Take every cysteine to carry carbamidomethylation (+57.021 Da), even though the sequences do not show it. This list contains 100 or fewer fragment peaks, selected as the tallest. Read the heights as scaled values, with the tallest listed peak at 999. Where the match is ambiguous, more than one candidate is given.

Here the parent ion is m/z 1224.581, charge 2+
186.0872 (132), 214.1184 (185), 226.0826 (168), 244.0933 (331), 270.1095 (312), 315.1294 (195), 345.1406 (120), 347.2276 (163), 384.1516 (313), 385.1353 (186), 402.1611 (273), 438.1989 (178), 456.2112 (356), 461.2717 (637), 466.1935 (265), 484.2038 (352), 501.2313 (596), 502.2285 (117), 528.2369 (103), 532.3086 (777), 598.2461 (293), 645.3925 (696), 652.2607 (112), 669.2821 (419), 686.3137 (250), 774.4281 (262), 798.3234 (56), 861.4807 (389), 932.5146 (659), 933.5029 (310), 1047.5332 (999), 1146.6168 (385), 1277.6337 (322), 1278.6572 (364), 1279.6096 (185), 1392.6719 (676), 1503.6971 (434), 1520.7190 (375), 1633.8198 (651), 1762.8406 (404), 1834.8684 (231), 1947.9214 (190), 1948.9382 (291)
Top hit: GTENVNAELQDMVDASELANSIK
Confidence in the match: firm
Mods: none; Elemental formula: C100H166N28O41S; Monoisotopic mass: 2447.1486 Da; Explained intensity: 85%; Bonds covered: 16 of 22; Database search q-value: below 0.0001; Protein match: Sugar transport protein 7 (STP7, O04249); Organism: Arabidopsis thaliana; Order not shown by the fragments: G1-N4, N6-A7, S21-K23
Labelled peaks: 347.2276 y3 | 461.2717 y4 | 532.3086 y5 | 645.3925 y6 | 774.4281 y7 | 861.4807 y8 | 932.5146 y9 | 1047.5332 y10 | 1146.6168 y11 | 1277.6337 y12 | 1392.6719 y13 | 1520.7190 y14 | 1633.8198 y15 | 1762.8406 y16 | 1947.9214 y18 | 402.1611 b4 | 501.2313 b5 | 686.3137 b7 | 1503.6971 y14-17 | 270.1095 b3-18 | 384.1516 b4-18 | 385.1353 b4-17 | 484.2038 b5-17 | 598.2461 b6-17 | 669.2821 b7-17 | 798.3234 b8-17 | 186.0872 internal-NA | 214.1184 internal-NV | 226.0826 internal-EN-18 | 244.0933 internal-EN | 315.1294 internal-NAE | 345.1406 internal-TEN | 1948.9382 y18 iso1

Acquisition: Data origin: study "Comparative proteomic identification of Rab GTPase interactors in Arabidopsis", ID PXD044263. This sample is of Arabidopsis thaliana origin. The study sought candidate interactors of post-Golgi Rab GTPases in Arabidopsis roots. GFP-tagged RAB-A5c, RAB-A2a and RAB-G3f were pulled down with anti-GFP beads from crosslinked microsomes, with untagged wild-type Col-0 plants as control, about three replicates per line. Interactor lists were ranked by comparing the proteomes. Protease: trypsin. What were the spectra measured on? Q Exactive.